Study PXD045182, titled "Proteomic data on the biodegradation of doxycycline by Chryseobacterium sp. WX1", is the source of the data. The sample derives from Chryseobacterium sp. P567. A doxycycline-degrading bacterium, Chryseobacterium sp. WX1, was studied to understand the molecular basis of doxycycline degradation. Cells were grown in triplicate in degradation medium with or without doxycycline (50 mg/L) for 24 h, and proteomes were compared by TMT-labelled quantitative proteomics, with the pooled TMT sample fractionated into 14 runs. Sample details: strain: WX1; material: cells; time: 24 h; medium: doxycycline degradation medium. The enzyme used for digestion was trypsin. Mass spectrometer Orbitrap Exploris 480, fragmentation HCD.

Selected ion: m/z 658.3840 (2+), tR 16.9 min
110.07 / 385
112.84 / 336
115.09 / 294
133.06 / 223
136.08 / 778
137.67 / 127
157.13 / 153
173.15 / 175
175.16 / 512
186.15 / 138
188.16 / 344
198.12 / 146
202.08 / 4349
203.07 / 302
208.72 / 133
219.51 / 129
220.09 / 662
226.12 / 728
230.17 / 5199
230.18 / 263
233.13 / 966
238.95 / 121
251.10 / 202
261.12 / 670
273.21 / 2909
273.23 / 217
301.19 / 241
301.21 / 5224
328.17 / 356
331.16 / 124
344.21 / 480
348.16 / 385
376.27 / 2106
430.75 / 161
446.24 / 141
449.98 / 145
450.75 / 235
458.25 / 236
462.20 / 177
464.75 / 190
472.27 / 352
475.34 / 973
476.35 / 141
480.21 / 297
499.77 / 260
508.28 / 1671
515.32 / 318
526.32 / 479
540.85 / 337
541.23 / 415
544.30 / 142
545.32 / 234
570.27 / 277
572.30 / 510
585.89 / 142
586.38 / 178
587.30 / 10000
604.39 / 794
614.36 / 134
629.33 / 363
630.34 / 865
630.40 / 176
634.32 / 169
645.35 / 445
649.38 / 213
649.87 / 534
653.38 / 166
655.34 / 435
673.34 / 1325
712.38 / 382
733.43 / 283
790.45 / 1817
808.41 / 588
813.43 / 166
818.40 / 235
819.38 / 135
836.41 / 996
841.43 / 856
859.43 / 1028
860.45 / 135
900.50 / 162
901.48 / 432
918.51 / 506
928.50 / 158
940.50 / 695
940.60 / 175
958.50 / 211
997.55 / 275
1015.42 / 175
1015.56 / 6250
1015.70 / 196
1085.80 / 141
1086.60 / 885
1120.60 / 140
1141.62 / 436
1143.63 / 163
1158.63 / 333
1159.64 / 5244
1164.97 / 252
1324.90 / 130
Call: [+229.1629]-APQGEEVK[+229.1629]
Confidence: 99%
PTMs: a TMT 6/10/11-plex tag on the N-terminus and a TMT 6/10/11-plex tag on K8
Chemical formula: C52[13C]8H100N12[15N]2O18
Intensity explained: 43%
Bonds covered: 7 of 7
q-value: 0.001
Residues whose order the peaks leave open: none
Interpreted peaks: 230.17: cleaved tag, 273.21: a1+, 301.21: b1+, 376.27: y1+, 450.75: y6-H2O++, 475.34: y2+, 499.77: y7-NH3++, 508.28: y7++, 526.32: b3+, 541.23: internal PQGEE, 586.38: y3-H2O+, 604.39: y3+, 649.38: precursor-H2O++, 649.87: precursor-NH3++, 712.38: b5+, 733.43: y4+, 790.45: y5+, 813.43: a6+, 841.43: b6+, 900.50: y6-H2O+, 901.48: y6-NH3+, 918.51: y6+, 940.50: b7+, 997.55: y7-H2O+, 1015.56: y7+